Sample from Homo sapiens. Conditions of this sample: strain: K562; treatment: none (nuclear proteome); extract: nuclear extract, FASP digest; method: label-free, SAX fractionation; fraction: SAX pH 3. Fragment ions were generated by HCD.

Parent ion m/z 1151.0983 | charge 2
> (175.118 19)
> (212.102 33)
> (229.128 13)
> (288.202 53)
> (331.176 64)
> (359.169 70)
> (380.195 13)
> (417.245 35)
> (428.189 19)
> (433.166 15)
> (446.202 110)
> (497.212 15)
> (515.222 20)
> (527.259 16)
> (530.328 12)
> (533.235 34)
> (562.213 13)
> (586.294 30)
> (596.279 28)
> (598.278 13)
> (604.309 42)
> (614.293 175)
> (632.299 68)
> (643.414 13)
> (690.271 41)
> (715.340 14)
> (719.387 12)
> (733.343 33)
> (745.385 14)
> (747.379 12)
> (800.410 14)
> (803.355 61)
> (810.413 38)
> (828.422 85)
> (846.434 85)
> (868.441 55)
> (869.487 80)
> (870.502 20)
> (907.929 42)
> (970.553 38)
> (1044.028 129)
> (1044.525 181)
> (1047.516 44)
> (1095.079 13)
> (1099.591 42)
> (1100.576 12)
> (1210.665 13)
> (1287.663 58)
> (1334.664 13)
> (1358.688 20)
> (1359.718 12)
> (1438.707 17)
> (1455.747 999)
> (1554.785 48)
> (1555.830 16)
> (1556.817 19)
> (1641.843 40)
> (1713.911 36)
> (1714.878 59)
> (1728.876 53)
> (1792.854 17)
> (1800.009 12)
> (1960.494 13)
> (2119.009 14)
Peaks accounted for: y1 (175.118) | y2 (288.202) | y3 (417.245) | y4 (530.328) | y5 (643.414) | y8 (970.553) | y9 (1099.591) | y11 (1287.663) | y12 (1358.688) | y13 (1455.747) | y15 (1641.843) | y16 (1728.876) | y20++ (1044.028) | b9 (846.434) | y13-NH3 (1438.707) | b9-H2O (828.422) | int PGG (212.102) | int PGGF (359.169) | int PGGFS (446.202) | int PGGFSS (533.235) | y20++ isotope (1044.525)
Proposed sequence: ITPGGFSSVPAGMETPELIELR (prob. 0.99)
Chemical formula: C102H165N25O33S
Error: +4.3 ppm
Intensity explained: 62%
Bonds covered: 13 of 21
From protein: Splicing factor 3B subunit 2 (SF3B2, Q13435)
Protein positions: 746-767
Taxon: Homo sapiens
Observed mass: 2300.182 Da